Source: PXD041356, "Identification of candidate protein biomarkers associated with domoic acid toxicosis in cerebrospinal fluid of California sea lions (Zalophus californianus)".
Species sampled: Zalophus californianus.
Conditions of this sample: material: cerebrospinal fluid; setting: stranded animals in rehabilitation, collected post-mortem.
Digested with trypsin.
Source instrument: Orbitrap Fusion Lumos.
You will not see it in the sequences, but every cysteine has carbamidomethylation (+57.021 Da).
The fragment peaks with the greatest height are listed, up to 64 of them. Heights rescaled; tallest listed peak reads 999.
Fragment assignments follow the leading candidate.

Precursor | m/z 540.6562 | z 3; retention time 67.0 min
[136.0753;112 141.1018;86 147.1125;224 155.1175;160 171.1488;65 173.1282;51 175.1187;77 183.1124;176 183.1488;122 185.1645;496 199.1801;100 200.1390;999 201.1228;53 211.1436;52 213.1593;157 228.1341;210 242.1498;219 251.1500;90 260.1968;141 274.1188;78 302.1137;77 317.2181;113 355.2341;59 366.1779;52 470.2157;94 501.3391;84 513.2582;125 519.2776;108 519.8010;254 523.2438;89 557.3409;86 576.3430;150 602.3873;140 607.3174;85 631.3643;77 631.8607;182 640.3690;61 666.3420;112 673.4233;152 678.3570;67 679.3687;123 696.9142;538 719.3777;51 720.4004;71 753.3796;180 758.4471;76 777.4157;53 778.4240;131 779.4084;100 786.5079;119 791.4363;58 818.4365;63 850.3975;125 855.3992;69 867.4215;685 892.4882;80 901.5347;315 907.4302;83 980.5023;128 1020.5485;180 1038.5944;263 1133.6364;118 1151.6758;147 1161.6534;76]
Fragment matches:
147.11	y1 +K
260.20	y2 +L
501.34	y5 +GAL
602.39	y6 +T
673.42	y7 +A
786.51	y8 +L
901.53	y9 +D
1038.59	y10 +H
519.80	y10++
1151.68	y11 +L
576.34	y11++
640.37	y12++ +Q
696.91	y13++ +L
228.13	b2 +NI
631.36	y12-H2O++
631.86	y12-NH3++
200.14	a2
242.15	int. LQ
251.15	int. LH
355.23	int. ILQ
366.18	int. LHD
Interpretation: NILQLHDLATGALLK (prob. 0.99)
PTMs: none
Monoisotopic mass: 1618.9406 Da
Error: +3.8 ppm
Matched intensity: 46%
Cleavages seen: 11 of 14
Neutral mass: 1618.947 Da